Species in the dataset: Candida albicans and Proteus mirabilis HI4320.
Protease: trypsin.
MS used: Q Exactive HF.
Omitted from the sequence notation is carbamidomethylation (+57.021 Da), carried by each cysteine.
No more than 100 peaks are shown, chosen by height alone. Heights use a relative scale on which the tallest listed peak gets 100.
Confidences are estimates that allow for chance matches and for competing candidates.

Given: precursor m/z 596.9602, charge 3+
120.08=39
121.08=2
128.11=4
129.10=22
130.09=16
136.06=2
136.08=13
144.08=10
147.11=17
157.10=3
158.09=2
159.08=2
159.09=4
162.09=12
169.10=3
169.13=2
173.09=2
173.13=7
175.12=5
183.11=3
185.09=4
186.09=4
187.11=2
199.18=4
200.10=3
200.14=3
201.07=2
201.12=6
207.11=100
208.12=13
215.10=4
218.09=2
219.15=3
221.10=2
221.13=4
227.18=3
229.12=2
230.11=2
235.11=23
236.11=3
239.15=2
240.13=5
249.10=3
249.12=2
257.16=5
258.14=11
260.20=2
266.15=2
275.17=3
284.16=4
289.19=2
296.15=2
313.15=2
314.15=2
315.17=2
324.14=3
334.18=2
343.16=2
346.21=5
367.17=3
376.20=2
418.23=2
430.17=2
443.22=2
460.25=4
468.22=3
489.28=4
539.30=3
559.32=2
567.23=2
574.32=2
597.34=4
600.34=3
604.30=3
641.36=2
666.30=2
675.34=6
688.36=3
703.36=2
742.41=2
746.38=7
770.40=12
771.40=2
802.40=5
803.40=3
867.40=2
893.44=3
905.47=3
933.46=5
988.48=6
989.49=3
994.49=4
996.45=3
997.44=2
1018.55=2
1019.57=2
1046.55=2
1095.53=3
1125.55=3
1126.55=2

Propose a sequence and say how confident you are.
SFVTTQHWNEVNAQK [almost certain, 99%]

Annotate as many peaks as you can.
ion	m/z
a2	207.11
imm. F	120.08
b2	235.11
y1-H2O	129.10
y1	147.11
y1-NH3	130.09
a2 13C	208.12
y2-NH3	258.14
y8	988.48
y7	802.40
y3	346.21
y2-H2O	257.16
y4	460.25
imm. W	159.09
internal NA	186.09
y2	275.17
y6	688.36
y8 13C	989.49
y9	1125.55
internal HW	324.14
internal TQH	367.17
b2 13C	236.11
internal AQ	200.10
internal TTQH	468.22
y7 13C	803.40
imm. F 13C	121.08
internal HW-CO	296.15
y5	559.32
b3	334.18
internal NA-CO	158.09
y4-NH3	443.22
internal NEV	343.16
internal WNE	430.17
internal EV	229.12
internal TQ	230.11
y9 13C	1126.55
Further peaks fit a co-eluting peptide: VTTFAADISNR/2 at m/z 597.81, with y1 175.12, b2 201.12, y3 376.20, y4 489.28, y5 604.30, y6 675.34, y7 746.38, y8 893.44, y9 994.49